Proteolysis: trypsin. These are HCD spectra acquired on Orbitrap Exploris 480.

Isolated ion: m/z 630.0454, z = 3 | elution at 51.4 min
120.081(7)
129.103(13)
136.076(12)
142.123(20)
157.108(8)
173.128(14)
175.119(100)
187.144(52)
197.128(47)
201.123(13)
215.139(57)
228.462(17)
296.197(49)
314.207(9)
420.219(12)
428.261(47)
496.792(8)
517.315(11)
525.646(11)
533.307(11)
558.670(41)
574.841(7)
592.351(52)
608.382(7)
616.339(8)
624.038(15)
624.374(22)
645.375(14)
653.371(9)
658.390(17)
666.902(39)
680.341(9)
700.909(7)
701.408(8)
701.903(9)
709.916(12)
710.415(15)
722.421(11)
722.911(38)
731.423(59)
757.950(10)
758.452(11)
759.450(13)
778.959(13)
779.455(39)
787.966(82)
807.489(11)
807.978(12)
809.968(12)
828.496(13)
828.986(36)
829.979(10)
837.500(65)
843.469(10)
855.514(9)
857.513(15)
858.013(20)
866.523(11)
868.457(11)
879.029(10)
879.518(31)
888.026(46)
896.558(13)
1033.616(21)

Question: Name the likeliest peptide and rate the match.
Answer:
  ITVLEALRHPIQVSRR [very strong, 99%]

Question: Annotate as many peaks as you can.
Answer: 175.119 [y1], 787.966 [y13^2+], 837.500 [y14^2+], 731.423 [y12^2+], 215.139 [b2], 187.144 [a2], 592.351 [y15^3+], 296.197 [b3-18], 428.261 [y7^2+], 197.128 [b2-18], 888.026 [y15^2+], 558.670 [y14^3+], 779.455 [b14^2+], 666.902 [y11^2+], 722.911 [y12-17^2+], 828.986 [y14-17^2+], 624.374 [parent-17^3+], 1033.616 [b9], 858.013 [b15^2+ iso1], 658.390 [y11-17^2+], 624.038 [parent-18^3+], 857.513 [b15^2+], 173.128 [int TV-28], 645.375 [y5], 778.959 [y13-18^2+], 828.496 [y14-18^2+], 201.123 [int TV], 896.558 [b8], 722.421 [y12-18^2+], 517.315 [y4], 525.646 [y13^3+], 314.207 [b3], 855.514 [y7], 157.108 [y1-18], 496.792 [y8^2+], 574.841 [y9^2+]